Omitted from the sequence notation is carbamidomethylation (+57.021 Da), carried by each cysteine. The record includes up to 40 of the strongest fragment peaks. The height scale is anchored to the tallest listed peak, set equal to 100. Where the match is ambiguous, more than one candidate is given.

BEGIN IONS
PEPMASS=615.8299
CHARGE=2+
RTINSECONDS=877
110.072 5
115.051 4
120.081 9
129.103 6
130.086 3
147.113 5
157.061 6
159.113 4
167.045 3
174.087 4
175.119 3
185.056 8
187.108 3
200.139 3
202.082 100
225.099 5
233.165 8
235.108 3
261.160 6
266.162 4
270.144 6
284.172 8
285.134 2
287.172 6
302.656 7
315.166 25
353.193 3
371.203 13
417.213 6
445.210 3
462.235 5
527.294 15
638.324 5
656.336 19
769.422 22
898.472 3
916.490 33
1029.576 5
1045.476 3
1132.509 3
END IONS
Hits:
1. SNIFIEGVSHK: 0.99
Modifications: none; Formula: C55H87N15O17; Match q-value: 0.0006; Protein match: V-type proton ATPase subunit C (VatpC, C6ZDC2); Residues: 69-79; Protein's organism: Brachypodium distachyon; Measured neutral mass: 1229.645 Da
Fragment assignments:
* 110.072 = imm(H)
* 120.081 = imm(F)
* 129.103 = y(1)-H2O
* 130.086 = y(1)-NH3
* 147.113 = y(1)
* 159.113 = int(VS-CO)
* 174.087 = a(2)
* 185.056 = b(2)-NH3
* 187.108 = int(VS)
* 202.082 = b(2)
* 225.099 = int(SH)
* 233.165 = int(IF-CO)
* 261.160 = int(IF)
* 266.162 = y(2)-H2O
* 284.172 = y(2)
* 287.172 = a(3)
* 315.166 = b(3)
* 353.193 = y(3)-H2O
* 371.203 = y(3)
* 445.210 = b(4)-NH3
* 462.235 = b(4)
* 527.294 = y(5)
* 638.324 = y(6)-H2O
* 656.336 = y(6)
* 769.422 = y(7)
* 898.472 = y(8)-H2O
* 916.490 = y(8)
* 1029.576 = y(9)

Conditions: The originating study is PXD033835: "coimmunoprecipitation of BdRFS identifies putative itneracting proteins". This one is from Brachypodium distachyon. Sample details: material: leaf; health: healthy; extract: co-immunoprecipitation eluate, in-gel trypsin digest. Proteolysis: trypsin. Measured on Q Exactive HF (HCD).